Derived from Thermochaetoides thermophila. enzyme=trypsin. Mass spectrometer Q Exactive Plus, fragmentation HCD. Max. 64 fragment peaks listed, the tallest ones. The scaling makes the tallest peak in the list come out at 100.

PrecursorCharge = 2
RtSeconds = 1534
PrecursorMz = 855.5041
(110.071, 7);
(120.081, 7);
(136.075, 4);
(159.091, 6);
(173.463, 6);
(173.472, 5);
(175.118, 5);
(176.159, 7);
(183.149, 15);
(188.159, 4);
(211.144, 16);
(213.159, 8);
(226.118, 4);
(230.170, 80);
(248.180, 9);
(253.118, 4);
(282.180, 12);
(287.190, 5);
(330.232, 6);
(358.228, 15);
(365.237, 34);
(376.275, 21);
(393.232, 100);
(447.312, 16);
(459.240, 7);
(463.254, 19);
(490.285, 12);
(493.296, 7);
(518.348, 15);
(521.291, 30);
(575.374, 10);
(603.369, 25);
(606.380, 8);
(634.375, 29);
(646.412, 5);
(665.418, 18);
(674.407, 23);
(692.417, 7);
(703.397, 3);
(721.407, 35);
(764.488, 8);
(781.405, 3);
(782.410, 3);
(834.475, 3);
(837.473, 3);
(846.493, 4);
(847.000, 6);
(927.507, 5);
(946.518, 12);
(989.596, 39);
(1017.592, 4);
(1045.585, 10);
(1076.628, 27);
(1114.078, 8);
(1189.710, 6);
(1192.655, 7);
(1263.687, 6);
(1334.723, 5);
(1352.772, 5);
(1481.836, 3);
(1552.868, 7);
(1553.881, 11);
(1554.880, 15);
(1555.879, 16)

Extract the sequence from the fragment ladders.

The precursor has m/z 855.5041 and charge 2+, which gives a neutral mass of 1708.994 Da.

Start at 19.018 (water plus a proton) and follow the y series from the C-terminus:
y1 376.275: +357.257 = K(+229.16)
y2 447.312: +71.037 = A
y3 518.348: +71.036 = A
y4 665.418: +147.070 = F
y5 764.488: +99.070 = V
y7 989.596: +225.108 = a gap (could be P + Q, in either order)
y8 1076.628: +87.032 = S
y9 1189.710: +113.082 = L/I
y10 1352.772: +163.062 = Y
Taking the last y ion from MH+ leaves 357.23 = a gap (could be Q, or A + G, after taking off the terminal +229.16, in either order)

Stepping through the b ions from the N-terminus, beginning from a proton (1.007):
b1 287.190: +286.183 = G with the terminal +229.16
b2 358.228: +71.038 = A
b3 521.291: +163.063 = Y
b4 634.375: +113.084 = L/I
b5 721.407: +87.032 = S
b7 946.518: +225.111 = a gap (could be P + Q, in either order)
b8 1045.585: +99.067 = V
b9 1192.655: +147.070 = F
b10 1263.687: +71.032 = A
b11 1334.723: +71.036 = A
Beyond the last b ion, up to the whole peptide (MH+, less water): 357.27 = K(+229.16)

Putting the steps together: [+229.1629]-GAYLS[225.111]VFAAK[+229.1629]. This is not a full sequence. L = Leu or Ile.

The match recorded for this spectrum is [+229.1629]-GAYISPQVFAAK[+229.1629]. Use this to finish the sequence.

PQ accounts for the 225.111 gap (calc. 225.111).
The whole peptide comes to 1708.992 Da, against 1708.994 measured.

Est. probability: 0.99
Assigned peaks:
120.081: imm(F)
136.075: imm(Y)
230.170: whole tag
287.190: b1
330.232: a2
358.228: b2
376.275: y1
447.312: y2
493.296: a3
518.348: y3
521.291: b3
606.380: a4
634.375: b4
665.418: y4
703.397: b5-H2O
721.407: b5
764.488: y5
846.493: parent-H2O^2+
847.000: parent-H2O^2+ 13C
946.518: b7
989.596: y7
1017.592: a8
1045.585: b8
1076.628: y8
1189.710: y9
1192.655: b9
1263.687: b10
1334.723: b11
1352.772: y10